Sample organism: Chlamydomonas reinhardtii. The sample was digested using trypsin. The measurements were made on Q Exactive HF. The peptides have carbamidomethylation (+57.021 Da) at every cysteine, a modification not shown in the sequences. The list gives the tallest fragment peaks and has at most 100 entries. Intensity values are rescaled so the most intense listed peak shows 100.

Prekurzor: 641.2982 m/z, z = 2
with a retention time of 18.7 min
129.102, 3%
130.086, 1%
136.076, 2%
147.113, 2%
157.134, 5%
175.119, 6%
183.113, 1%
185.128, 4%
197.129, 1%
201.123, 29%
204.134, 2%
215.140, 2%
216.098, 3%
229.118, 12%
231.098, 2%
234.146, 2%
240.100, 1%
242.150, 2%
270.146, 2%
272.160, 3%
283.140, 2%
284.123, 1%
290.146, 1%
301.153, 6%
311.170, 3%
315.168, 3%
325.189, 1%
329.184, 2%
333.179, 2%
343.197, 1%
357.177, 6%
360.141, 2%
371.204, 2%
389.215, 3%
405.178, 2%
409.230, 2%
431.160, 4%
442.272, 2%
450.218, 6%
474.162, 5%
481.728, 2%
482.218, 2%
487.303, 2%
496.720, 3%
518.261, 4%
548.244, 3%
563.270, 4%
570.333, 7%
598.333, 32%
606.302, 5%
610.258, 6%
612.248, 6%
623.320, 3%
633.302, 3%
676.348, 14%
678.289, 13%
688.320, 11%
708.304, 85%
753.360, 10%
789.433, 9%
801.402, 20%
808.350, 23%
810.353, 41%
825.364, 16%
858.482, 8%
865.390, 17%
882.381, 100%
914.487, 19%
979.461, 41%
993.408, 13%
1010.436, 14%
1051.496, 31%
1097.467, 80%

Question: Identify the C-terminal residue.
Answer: Residue: arginine (R).

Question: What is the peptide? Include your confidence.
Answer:
  ALSQGFCEVDR [0.99]

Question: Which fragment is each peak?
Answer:
175.119	y1
290.146	y2
389.215	y3
518.261	y4
678.289	y5
825.364	y6
882.381	y7
1010.436	y8
1097.467	y9
185.128	b2
272.160	b3
371.204	y3-H2O
993.408	y8-NH3
496.720	y8-H2O 2+
157.134	a2
311.170	LSQ-H2O internal
329.184	LSQ internal

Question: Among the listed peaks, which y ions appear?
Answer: y1, y2, y3, y4, y5, y6, y7, y8 and y9.

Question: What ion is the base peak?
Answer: The ion at m/z 882.381 is y7, corresponding to the last 7 residues (GFCEVDR), charge 1+.

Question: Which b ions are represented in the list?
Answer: b2 and b3.

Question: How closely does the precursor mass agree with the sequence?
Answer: Calc. m/z 641.2982, error -0.1 ppm.